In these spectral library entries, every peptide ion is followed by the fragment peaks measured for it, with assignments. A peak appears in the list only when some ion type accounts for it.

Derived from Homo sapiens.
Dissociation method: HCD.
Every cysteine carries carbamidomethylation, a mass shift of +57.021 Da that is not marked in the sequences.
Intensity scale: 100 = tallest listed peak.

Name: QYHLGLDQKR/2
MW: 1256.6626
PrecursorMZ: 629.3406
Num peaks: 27
110.072 35 Imm-H
175.120 34 y(1)
223.156 10 HL-CO internal
251.151 18 HL internal
264.134 4 a(2)
274.120 24 b(2)-H2O
301.130 7 YH internal
303.214 3 y(2)
411.180 19 b(3)-H2O
412.164 50 b(3)-NH3
413.263 3 y(3)-H2O
414.249 3 y(3)-NH3
429.189 14 b(3)
431.275 47 y(3)
483.778 13 y(8)++
524.266 3 b(4)-H2O
525.251 4 b(4)-NH3
546.302 8 y(4)
582.270 8 b(5)-NH3
620.338 8 precursor-H2O++
620.834 13 precursor-NH3++
659.385 6 y(5)
699.384 8 y(6)-NH3
716.408 100 y(6)
812.465 3 y(7)-NH3
829.493 61 y(7)
966.553 28 y(8)
Match probability: 99%

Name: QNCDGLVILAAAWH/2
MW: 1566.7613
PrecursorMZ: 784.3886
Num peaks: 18
110.072 19 Imm-H
156.077 100 y(1)
159.091 18 Imm-W
226.082 16 b(2)-NH3
342.156 54 y(2)
403.139 14 b(3)
413.196 12 y(3)
484.231 13 y(4)
501.139 16 b(4)-NH3
555.267 36 y(5)
558.162 58 b(5)-NH3
668.353 51 y(6)
671.252 23 b(6)-NH3
770.311 20 b(7)-NH3
775.388 35 precursor-H2O++
781.433 73 y(7)
880.503 43 y(8)
1208.612 15 b(12)-H2O
Match probability: 99%

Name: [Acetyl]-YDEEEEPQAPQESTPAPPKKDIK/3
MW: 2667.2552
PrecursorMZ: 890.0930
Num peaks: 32
136.075 15 Imm-Y
178.086 23 a(1)
206.081 23 b(1)
217.081 7 ES internal
226.118 18 PQ internal
241.081 11 EE-H2O internal
245.076 48 DE internal
259.091 28 EE internal
260.196 11 y(2)
297.155 17 PQA internal
321.107 37 b(2)
356.108 8 DEE-H2O internal
370.123 8 EEE-H2O internal
374.118 24 DEE internal
388.134 11 EEE internal
450.149 27 b(3)
503.160 10 DEEE internal
579.191 25 b(4)
708.233 12 b(5)
768.423 27 y(14)++
803.940 14 y(15)++
804.440 17 y(15)++ isotope
825.516 17 y(7)
907.989 10 y(17)-NH3++
916.496 100 y(17)++
972.011 12 y(18)-H2O++
972.516 17 y(18)-H2O++ isotope
981.018 12 y(18)++
993.611 11 y(9)
1045.541 16 y(19)++
1110.058 11 y(20)++
1535.833 14 y(14)
Match probability: 99%

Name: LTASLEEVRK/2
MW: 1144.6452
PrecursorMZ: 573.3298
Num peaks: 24
129.102 10 y(1)-H2O
147.113 10 y(1)
173.092 6 TA internal
187.144 38 a(2)
197.128 34 b(2)-H2O
215.139 35 b(2)
268.165 24 b(3)-H2O
303.213 12 y(2)
355.199 11 b(4)-H2O
373.208 8 b(4)
387.228 8 y(6)++
402.283 15 y(3)
430.745 19 y(7)++
466.263 40 y(8)++
516.790 38 y(9)++
531.321 18 y(4)
564.328 11 precursor-H2O++
564.826 13 precursor-H2O++ isotope
660.367 54 y(5)
773.451 29 y(6)
860.482 57 y(7)
913.508 6 y(8)-H2O
931.520 100 y(8)
1032.571 24 y(9)
Match probability: 99%